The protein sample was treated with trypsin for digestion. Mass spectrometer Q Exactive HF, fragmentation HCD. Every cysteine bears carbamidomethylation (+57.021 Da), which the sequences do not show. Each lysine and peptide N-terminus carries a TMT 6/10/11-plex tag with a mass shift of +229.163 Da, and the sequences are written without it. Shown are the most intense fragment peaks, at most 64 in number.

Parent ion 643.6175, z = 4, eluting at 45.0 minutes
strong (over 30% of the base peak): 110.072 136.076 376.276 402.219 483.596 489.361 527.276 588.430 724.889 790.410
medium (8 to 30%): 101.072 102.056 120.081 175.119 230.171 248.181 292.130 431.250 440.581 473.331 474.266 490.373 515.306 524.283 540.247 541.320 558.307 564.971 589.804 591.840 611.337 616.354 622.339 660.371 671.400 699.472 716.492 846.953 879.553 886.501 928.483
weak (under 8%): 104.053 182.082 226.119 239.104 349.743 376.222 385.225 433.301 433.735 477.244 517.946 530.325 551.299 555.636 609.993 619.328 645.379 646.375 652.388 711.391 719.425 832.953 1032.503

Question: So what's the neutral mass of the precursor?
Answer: Mass (neutral) 2570.441 Da, computed as (m/z − 1.00728) × 4.

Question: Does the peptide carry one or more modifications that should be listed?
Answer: None to report.

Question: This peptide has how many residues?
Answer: 18 residues in total.

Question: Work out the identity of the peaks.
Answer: 376.28 y1 +K, 489.36 y2 +I, 588.43 y3 +V, 716.49 y4 +Q, 879.55 y5 +Y, 402.22 b2 +GD, 515.31 b3 +I, 671.40 b4 +R, 541.32 b8++, 591.84 b9++ +T, 660.37 b10++ +H, 440.58 b10+++, 724.89 b11++ +E, 483.60 b11+++, 790.41 b12++ +M, 527.28 b12+++, 846.95 b13++ +L, 564.97 b13+++, 928.48 b14++ +Y, 619.33 b14+++, 376.22 b5-NH3++, 292.13 int. YQ, 101.07 Q immonium, 102.06 E immonium, 104.05 M immonium, 110.07 H immonium, 136.08 Y immonium, 230.17 tag ion

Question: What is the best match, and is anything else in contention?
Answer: GDIRPAIETHEMLYQVIK - 0.99

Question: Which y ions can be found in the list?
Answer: y1, y2, y3, y4 and y5.

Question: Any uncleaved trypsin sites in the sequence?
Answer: It has none.